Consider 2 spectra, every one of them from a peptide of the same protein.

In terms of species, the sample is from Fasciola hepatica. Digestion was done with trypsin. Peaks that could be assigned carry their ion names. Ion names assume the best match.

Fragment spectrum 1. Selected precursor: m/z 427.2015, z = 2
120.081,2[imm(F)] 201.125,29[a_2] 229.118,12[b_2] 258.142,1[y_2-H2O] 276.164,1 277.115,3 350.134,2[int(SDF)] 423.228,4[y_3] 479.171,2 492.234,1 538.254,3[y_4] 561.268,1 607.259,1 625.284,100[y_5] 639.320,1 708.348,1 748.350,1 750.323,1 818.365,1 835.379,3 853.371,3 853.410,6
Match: DISDFEK (prob. 95%)

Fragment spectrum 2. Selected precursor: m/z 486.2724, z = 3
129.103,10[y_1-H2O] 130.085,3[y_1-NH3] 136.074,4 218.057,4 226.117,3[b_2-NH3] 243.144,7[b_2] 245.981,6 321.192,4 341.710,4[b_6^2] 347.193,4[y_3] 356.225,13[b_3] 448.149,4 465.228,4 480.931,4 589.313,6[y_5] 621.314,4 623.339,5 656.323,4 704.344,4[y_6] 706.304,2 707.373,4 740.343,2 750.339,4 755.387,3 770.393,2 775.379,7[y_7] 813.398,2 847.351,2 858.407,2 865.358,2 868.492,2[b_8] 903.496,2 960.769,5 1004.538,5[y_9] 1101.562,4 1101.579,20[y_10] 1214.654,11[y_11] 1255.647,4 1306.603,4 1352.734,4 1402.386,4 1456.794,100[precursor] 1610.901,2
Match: NKLPTKADIEAEK (prob. 99%)

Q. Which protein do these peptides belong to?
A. Beta thymosin (D915_002042, A0A4E0RL21).

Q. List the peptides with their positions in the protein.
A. DISDFEK (13-19), NKLPTKADIEAEK (67-79).

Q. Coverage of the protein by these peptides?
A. The covered part amounts to 20 of 82 residues (24%).